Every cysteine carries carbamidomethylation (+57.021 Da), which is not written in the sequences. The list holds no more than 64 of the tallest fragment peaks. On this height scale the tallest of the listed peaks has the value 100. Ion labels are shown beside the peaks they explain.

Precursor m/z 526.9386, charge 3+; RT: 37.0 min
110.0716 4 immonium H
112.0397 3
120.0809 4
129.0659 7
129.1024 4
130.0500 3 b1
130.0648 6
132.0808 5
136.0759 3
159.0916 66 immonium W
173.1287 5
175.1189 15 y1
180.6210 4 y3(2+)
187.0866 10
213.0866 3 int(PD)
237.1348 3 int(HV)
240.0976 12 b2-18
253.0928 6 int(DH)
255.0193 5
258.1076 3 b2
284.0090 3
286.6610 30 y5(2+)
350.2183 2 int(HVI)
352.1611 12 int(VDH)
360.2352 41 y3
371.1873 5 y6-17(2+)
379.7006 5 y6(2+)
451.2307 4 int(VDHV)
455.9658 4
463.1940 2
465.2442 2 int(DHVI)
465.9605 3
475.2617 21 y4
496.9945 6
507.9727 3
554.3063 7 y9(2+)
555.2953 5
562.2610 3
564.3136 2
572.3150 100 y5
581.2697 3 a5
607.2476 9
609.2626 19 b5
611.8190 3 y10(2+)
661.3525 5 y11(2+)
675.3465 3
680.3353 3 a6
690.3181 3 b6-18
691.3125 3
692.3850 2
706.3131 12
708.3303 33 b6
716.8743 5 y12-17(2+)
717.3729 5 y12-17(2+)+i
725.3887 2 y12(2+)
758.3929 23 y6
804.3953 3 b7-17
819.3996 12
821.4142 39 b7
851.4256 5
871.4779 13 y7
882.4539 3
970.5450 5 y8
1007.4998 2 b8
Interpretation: [Acetyl]-SQVDHVIWPDGKR
P(correct): 0.99
Other possibilities: none close
Formula: C70H107N21O21
Cleavages seen: 11 of 12

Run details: The biological source of the sample is Homo sapiens. Cleavage enzyme: trypsin. Fragmentation method: HCD.